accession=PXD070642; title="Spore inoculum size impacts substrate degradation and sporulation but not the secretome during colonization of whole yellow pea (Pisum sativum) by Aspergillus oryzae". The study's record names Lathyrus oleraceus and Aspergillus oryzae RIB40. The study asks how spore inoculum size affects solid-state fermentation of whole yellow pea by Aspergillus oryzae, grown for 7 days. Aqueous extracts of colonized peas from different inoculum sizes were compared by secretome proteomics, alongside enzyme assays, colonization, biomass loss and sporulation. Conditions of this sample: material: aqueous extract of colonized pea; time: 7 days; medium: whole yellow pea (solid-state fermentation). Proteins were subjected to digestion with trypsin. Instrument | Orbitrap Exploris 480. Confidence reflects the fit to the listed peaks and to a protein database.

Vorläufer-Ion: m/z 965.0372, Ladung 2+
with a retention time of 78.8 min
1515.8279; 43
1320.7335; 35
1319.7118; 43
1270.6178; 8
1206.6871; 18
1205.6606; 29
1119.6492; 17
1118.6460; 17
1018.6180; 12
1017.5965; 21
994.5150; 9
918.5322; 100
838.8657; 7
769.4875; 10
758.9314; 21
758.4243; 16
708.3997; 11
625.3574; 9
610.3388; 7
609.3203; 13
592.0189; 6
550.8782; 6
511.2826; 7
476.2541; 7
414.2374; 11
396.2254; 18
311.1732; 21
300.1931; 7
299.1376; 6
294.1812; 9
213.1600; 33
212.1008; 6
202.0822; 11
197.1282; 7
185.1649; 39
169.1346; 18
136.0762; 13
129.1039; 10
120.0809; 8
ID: VISNPVNSTVPIVSEVFK (very high, 99%)
Formula: C88H145N21O27 | Explained intensity: 87% | Backbone bonds with an ion: 12 of 17 | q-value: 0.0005 | From protein: Malate dehydrogenase (AO090005000438, Q2USG3) | Location: 139-156 | Taxon: Aspergillus oryzae
Fragment annotation: 120.0809 Imm-F, 129.1039 y1-H2O, 169.1346 internal PV-CO, 185.1649 a2, 197.1282 internal PV, 202.0822 internal SN, 212.1008 internal NP, 213.1600 b2, 294.1812 y2, 299.1376 internal SNP, 300.1931 b3, 311.1732 internal NPV, 396.2254 b4-H2O, 414.2374 b4, 511.2826 b5, 609.3203 y5, 625.3574 internal PIVSEV, 708.3997 y6, 758.4243 y14++, 758.9314 y14++ iso1, 918.5322 y8, 994.5150 b10-NH3, 1017.5965 y9, 1118.6460 y10, 1119.6492 y10 iso1, 1205.6606 y11, 1319.7118 y12, 1320.7335 b13, 1515.8279 y14